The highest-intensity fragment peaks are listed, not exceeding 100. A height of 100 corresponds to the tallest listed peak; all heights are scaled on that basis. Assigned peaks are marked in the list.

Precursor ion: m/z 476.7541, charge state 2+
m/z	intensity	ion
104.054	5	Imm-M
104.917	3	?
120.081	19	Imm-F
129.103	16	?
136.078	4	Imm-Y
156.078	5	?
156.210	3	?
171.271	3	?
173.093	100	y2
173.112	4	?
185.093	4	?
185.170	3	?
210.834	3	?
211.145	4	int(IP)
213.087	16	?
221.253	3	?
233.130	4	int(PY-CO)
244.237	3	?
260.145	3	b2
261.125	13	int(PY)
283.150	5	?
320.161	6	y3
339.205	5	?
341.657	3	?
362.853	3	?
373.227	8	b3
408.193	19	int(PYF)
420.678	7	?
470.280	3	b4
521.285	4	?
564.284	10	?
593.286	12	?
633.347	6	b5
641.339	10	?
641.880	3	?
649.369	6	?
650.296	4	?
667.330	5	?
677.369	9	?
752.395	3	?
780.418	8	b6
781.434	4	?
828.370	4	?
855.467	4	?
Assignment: MKIPYFPG, probability 95%
Chemical formula: C47H69N9O10S; Precursor mass error: +5.1 ppm; Intensity explained: 55%; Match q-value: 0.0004; Measured neutral mass: 951.494 Da; Cleavage: one end was not made by the enzyme

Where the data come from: Sample organism: Desulfofundulus sp. TPOSR. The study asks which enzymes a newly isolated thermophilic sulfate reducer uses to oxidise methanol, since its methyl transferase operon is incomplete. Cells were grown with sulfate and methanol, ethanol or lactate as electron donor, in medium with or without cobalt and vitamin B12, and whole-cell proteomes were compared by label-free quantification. Experimental condition: strain: TPOSR (DSM 110707); genome: GCF_011393055.1; material: cells; time: mid-exponential phase. The digesting enzyme was trypsin. Instrument: Orbitrap Exploris 480 (fragmentation by HCD).